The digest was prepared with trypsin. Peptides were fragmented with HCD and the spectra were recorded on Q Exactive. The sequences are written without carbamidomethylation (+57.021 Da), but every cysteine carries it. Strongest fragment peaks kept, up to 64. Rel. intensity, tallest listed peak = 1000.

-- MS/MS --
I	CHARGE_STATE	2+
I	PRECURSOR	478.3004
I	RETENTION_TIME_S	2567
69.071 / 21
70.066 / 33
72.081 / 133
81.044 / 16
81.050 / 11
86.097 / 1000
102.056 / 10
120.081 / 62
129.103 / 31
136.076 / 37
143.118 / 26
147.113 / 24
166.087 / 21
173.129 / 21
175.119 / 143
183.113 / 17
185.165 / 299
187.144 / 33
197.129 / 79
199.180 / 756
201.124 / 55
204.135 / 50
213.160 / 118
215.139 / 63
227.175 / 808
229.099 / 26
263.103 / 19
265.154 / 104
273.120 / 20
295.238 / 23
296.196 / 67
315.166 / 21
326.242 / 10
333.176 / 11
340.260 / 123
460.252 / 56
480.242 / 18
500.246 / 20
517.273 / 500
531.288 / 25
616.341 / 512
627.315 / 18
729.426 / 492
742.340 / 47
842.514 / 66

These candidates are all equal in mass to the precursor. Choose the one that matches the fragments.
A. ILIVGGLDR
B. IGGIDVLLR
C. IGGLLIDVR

ILIVGGLDR, listed as A. Matching the b and y ions to the spectrum gives 8 for A, 2 for B and 2 for C.

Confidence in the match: near certain
Peak assignments: {"175.119": "y1", "460.252": "y4", "517.273": "y5", "616.341": "y6", "729.426": "y7", "842.514": "y8", "227.175": "b2", "340.260": "b3", "273.120": "y2-17", "500.246": "y5-17", "199.180": "a2", "185.165": "int IV-28", "213.160": "int IV", "326.242": "int LIV", "72.081": "imm(V)", "86.097": "imm(L/I)"}